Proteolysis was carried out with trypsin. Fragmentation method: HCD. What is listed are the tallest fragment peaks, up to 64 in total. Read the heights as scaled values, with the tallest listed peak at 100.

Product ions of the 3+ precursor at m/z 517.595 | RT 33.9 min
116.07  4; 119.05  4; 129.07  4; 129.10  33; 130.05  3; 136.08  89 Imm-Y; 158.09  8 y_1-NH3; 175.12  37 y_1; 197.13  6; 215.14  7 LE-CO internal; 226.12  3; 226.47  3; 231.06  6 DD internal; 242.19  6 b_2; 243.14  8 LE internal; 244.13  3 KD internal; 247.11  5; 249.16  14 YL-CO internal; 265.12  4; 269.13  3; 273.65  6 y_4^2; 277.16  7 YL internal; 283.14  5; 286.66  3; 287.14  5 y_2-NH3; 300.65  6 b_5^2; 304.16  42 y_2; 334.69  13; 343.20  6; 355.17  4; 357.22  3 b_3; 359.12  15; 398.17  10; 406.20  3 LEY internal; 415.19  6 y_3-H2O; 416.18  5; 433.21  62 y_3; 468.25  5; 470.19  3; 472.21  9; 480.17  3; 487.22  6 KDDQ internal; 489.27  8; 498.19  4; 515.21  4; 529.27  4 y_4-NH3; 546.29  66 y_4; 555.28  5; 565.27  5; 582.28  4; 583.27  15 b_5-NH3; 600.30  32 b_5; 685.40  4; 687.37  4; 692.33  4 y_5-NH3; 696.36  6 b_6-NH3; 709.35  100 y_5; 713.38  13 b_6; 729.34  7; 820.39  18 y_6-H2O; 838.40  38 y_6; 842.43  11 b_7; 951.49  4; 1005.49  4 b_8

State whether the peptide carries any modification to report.
No, none.

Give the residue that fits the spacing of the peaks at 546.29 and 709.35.
The gap equals 163.06 and corresponds to tyrosine (Y), which has a residue mass of 163.06.

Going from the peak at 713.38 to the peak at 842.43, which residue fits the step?
Observed 129.05, residue mass 129.04, matched to glutamate (E).

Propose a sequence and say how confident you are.
LKDDQLEYLEER (98%)

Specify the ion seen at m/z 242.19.
m/z 242.19 is identified as b_2, representing the first 2 residues (LK), charge 1+.

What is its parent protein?
Heat shock protein 90 (Hsp90.1-D1, F4Y591), residues 188 to 199 (shared; other genes: 10).

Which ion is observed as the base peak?
Identity of m/z 709.35: y_5 - the last 5 residues (YLEER), charge 1+.

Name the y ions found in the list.
y1, y2, y3, y4, y5 and y6.